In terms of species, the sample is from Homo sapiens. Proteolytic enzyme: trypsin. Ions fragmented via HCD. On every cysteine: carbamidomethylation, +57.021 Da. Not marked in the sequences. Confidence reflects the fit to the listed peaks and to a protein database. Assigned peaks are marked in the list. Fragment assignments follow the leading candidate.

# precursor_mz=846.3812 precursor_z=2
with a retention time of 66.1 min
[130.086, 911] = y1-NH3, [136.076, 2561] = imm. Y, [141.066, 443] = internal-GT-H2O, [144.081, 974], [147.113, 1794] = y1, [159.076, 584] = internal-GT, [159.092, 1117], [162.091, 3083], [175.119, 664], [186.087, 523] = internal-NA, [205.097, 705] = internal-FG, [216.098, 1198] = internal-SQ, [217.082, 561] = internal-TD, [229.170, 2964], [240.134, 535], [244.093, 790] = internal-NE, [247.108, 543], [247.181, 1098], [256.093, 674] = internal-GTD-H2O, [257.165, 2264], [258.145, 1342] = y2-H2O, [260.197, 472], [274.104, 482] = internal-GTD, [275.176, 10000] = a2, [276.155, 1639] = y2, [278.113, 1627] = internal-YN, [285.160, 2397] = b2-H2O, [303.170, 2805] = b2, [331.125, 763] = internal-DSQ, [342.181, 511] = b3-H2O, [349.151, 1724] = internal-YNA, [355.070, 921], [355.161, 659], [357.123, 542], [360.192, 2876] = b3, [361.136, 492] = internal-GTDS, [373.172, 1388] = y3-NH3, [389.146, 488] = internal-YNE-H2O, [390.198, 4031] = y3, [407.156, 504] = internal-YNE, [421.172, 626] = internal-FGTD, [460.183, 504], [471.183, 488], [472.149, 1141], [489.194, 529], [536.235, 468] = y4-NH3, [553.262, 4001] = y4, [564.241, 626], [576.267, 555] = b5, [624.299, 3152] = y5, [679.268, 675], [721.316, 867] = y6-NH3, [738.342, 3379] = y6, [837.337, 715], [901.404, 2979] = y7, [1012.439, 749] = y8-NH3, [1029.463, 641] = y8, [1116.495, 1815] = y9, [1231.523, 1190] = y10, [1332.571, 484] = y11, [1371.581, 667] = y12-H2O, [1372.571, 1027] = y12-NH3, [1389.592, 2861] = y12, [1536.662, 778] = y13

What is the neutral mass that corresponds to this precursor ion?
Mass (neutral) 1690.748 Da, computed as (m/z − 1.00728) × 2.

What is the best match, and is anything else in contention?
[Acetyl]-IFGTDSQYNAYNEK [99%]

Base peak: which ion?
Ion a2 is the peak at m/z 275.176: the first 2 residues (IF), charge 1+, minus CO.